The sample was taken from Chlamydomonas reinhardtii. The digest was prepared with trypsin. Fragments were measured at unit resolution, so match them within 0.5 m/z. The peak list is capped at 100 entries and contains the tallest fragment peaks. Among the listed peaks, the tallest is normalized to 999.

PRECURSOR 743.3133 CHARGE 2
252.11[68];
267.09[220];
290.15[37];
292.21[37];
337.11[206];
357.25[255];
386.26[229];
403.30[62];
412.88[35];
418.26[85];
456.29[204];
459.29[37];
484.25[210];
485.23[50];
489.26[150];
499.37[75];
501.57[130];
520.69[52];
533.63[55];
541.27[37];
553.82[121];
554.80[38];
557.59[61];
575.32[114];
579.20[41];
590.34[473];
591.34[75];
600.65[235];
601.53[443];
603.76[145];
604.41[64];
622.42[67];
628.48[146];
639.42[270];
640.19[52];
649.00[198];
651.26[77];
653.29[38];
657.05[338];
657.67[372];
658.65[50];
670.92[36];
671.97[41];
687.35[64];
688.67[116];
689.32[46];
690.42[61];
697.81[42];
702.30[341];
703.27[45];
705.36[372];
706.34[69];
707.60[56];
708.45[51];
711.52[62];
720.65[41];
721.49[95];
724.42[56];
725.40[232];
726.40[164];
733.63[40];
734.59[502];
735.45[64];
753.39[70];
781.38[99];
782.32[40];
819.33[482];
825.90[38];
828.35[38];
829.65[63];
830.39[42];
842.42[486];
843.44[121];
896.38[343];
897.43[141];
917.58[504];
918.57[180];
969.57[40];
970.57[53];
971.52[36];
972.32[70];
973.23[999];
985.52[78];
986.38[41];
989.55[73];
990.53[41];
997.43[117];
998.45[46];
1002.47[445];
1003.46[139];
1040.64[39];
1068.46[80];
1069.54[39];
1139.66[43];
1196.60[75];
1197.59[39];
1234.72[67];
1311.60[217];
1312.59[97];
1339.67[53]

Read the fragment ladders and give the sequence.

Precursor at m/z 743.3133 and 2+, hence neutral mass 1484.612 Da.

From the C-terminus, the y series, with water plus one proton (19.018) as its origin:
y2 290.15: +271.13 = a gap that fits D + R (order open)
y3 418.26: +128.11 = K/Q
y4 489.26: +71.00 = A
y5 590.34: +101.08 = T
y6 705.36: +115.02 = D
y7 842.42: +137.06 = H
y8 1002.47: +160.05 = C(+57.02)
Beyond the last y ion, up to the whole peptide (MH+): 483.15 = a gap of unknown composition

The b series is read from the N-terminus and starts from a proton (1.007):
b? 337.11: +336.10 = a gap of unknown composition
b? 484.25: +147.14 = F
b? 781.38: +297.13 = a gap that fits C(+57.02) + H (order open)
b? 896.38: +115.00 = D
b? 997.43: +101.05 = T
b? 1068.46: +71.03 = A
b? 1196.60: +128.14 = K/Q
b? 1311.60: +115.00 = D
From the last b ion up to MH+ less water: 156.01 = R

So far the sequence reads (336.10 Da)FC(+57.02)HDTA(K/Q)DR, with masses in place of the unread parts.

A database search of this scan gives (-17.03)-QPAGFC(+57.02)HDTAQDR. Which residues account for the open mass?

- (-17.03)-QPAG: calculated 336.143, observed 336.10
Whole peptide: calculated 1484.610 Da, measured 1484.612.

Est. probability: 99%
Peak identities: 252.11 (a_3); 290.15 (y_2); 337.11 (b_4); 418.26 (y_3); 456.29 (a_5); 484.25 (b_5); 485.23 (b_5 13C); 489.26 (y_4); 575.32 (y_9++); 590.34 (y_5); 591.34 (y_5 13C); 603.76 (y_10++); 639.42 (y_11++); 687.35 (y_6-H2O); 705.36 (y_6); 706.34 (y_6 13C); 734.59 (precursor-H2O++); 753.39 (a_7); 781.38 (b_7); 782.32 (b_7 13C); 842.42 (y_7); 843.44 (y_7 13C); 896.38 (b_8); 897.43 (b_8 13C); 985.52 (y_8-NH3); 986.38 (y_8-NH3 13C); 997.43 (b_9); 998.45 (b_9 13C); 1002.47 (y_8); 1003.46 (y_8 13C); 1068.46 (b_10); 1069.54 (b_10 13C); 1196.60 (b_11); 1197.59 (b_11 13C); 1311.60 (b_12); 1312.59 (b_12 13C)